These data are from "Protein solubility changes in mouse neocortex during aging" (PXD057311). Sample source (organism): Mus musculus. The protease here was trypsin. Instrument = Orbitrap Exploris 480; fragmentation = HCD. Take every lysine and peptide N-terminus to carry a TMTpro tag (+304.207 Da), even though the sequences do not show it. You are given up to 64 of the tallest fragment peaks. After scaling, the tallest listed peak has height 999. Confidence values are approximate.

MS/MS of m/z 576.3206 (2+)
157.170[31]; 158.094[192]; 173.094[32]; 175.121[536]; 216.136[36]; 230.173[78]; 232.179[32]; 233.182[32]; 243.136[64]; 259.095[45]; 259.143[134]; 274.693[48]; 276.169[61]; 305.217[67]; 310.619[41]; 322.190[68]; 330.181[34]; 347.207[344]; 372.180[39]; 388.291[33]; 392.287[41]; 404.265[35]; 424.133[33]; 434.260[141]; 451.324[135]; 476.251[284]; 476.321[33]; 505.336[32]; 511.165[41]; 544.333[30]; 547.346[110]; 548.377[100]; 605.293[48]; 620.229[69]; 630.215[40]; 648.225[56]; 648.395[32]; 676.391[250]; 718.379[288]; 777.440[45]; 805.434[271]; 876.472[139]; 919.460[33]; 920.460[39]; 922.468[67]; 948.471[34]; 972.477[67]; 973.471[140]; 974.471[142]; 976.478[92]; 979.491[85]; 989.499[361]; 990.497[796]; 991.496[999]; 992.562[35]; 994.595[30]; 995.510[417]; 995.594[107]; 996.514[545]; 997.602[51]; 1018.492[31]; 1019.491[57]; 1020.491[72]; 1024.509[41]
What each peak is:
- y1-NH3, 158.094
- y1, 175.121
- y2-NH3, 259.143
- y2, 276.169
- cleaved tag, 305.217
- y3-NH3, 330.181
- y3, 347.207
- internal LEE, 372.180
- b1, 434.260
- y4, 476.251
- b2, 547.346
- y5, 605.293
- a3, 648.395
- b3, 676.391
- y6, 718.379
- a4, 777.440
- b4, 805.434
- b5, 876.472
Assignment: ELEEATR (very high)
Modifications: only the fixed ones
Elemental formula: C42[13C]7H83N11[15N]2O18
Matched intensity: 36%
Bond coverage: 6 of 6
Source protein: Protein KIBRA (Wwc1, Q5SXA9)
Protein positions: 408-414
Species: Mus musculus
Stretches of unproven order: none